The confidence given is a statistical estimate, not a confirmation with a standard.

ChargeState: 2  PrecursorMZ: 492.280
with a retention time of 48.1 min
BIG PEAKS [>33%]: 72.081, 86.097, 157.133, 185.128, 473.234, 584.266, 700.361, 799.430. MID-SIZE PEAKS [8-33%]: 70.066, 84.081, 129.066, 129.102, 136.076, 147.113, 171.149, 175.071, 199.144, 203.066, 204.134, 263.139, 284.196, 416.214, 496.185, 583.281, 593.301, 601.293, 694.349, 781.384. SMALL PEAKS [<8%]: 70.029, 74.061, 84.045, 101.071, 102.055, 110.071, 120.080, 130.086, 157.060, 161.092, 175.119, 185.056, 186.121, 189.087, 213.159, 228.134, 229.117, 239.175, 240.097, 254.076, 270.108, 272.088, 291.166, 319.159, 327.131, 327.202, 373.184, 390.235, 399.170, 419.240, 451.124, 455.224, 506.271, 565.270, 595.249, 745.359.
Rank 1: AIVVQGPDGK
Est. probability: 0.99
PTMs: none
Elemental formula: C43H74N12O14
Share of listed intensity explained: 77%
Source protein: Chitin synthase 2 (CHS2, P14180)
Species: Saccharomyces cerevisiae
Residues whose order the peaks leave open: A1-I2
Marked peaks:
| m/z | ion |
|---|---|
| 70.066 | imm P |
| 72.081 | imm V |
| 84.045 | imm Q-NH3 |
| 84.081 | imm K-NH3 |
| 86.097 | imm L/I |
| 101.071 | imm Q |
| 129.102 | y1-H2O |
| 130.086 | y1-NH3 |
| 147.113 | y1 |
| 157.133 | a2 |
| 171.149 | internal VV-CO |
| 185.128 | b2 |
| 199.144 | internal VV |
| 204.134 | y2 |
| 213.159 | internal IV |
| 228.134 | internal VQ |
| 270.108 | internal GPD |
| 284.196 | b3 |
| 319.159 | y3 |
| 327.131 | internal GPDG |
| 327.202 | internal VVQ |
| 416.214 | y4 |
| 455.224 | y5-H2O |
| 473.234 | y5 |
| 583.281 | y6-H2O |
| 584.266 | y6-NH3 |
| 601.293 | y6 |
| 700.361 | y7 |
| 799.430 | y8 |

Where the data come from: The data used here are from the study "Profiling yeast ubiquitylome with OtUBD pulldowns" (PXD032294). Source species: Saccharomyces cerevisiae. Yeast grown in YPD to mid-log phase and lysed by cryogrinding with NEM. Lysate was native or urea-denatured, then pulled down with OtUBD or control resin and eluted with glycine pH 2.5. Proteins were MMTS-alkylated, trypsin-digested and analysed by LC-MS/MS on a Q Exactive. Sample details: material: whole cell lysate, affinity pulldown eluate; medium: YPD; time: mid-exponential phase. The peptides result from digestion with trypsin. Mass spectrometer used: Q Exactive.